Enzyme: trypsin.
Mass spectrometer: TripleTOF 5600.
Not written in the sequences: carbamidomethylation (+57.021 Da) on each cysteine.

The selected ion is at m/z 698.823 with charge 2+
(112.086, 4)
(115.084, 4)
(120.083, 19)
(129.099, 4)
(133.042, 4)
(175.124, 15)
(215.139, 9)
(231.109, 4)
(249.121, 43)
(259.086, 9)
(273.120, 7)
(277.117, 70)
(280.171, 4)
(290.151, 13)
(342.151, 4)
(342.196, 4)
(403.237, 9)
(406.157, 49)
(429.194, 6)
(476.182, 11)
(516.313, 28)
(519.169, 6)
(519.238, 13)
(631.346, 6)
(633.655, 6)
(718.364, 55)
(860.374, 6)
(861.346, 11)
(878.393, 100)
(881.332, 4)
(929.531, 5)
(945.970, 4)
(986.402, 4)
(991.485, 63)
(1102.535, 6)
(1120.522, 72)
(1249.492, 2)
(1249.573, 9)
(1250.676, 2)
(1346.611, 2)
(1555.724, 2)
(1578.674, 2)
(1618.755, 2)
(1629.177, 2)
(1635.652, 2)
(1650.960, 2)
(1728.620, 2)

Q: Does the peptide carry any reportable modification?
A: Negative.

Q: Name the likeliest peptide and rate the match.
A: FEELCSDLLDR (prob. 0.99)

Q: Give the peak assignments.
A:
y7: 878.393
y9: 1120.522
b2: 277.117
y8: 991.485
y6: 718.364
b3: 406.157
a2: 249.121
y4: 516.313
immonium F: 120.083
y2: 290.151
b4: 519.238
int. LCSD: 476.182
y10: 1249.573
y3: 403.237
y2-NH3: 273.120
y5: 631.346
y9-H2O: 1102.535
immonium R-NH3: 112.086
immonium C(cam): 133.042
b7: 881.332

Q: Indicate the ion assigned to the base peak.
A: The peak at m/z 878.393 is the ion y7, which here means the last 7 residues (CSDLLDR), charge 1+.